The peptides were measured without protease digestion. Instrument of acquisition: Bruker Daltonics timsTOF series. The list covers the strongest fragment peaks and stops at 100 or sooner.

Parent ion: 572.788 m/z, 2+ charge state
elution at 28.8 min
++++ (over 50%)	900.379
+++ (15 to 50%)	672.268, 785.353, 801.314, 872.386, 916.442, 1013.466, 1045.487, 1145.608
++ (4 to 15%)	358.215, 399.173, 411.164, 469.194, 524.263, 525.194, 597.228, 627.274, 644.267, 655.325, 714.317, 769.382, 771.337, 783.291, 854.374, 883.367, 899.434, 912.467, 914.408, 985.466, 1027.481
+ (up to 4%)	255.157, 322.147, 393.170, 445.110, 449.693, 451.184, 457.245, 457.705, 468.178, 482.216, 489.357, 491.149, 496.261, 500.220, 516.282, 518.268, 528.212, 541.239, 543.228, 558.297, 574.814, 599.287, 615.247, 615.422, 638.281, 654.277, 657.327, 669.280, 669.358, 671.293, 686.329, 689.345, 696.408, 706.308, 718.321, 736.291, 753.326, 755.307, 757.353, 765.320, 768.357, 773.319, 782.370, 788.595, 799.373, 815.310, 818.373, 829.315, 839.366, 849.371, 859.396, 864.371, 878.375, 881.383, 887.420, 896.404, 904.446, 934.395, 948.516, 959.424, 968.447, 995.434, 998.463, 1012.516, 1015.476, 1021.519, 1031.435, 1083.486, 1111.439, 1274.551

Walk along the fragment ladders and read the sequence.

Neutral mass 1143.561 Da (precursor m/z 572.788, 2+).

Take water plus a proton (19.018) as the start and read the y series from the C-terminus:
y? 518.268: +499.250 = an unread stretch
y? 655.325: +137.057 = H
y? 769.382: +114.057 = N
y? 916.442: +147.060 = F
y? 1045.487: +129.045 = E
The last y ion falls 99.08 short of MH+, which corresponds to V

Take a proton (1.007) as the start and read the b series from the N-terminus:
b? 627.274: +626.267 = an unread stretch
b? 714.317: +87.043 = S
b? 771.337: +57.020 = G
b? 900.379: +129.042 = E
b? 1013.466: +113.087 = L/I
The whole peptide (MH+ - H2O) lies 113.09 above the last b ion, matching L/I

matched_peptide = VEFNHSGELL; calculated_mass = 1143.556 Da. The masses do not tell L from I, so that choice is not read from the ladders.

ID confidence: very likely, 90%
Fragment ions:
y5: 518.268
y6: 655.325
y7: 769.382
y8: 916.442
y9: 1045.487
b5: 627.274
b6: 714.317
b7: 771.337
b8: 900.379
b9: 1013.466
y8-NH3: 899.434
y9-H2O: 1027.481
b7-H2O: 753.326
b8-NH3: 883.367
b9-H2O: 995.434
a5: 599.287
a6: 686.329
a8: 872.386
a9: 985.466
int(FNH): 399.173
int(HSGE): 411.164
int(EFNH): 528.212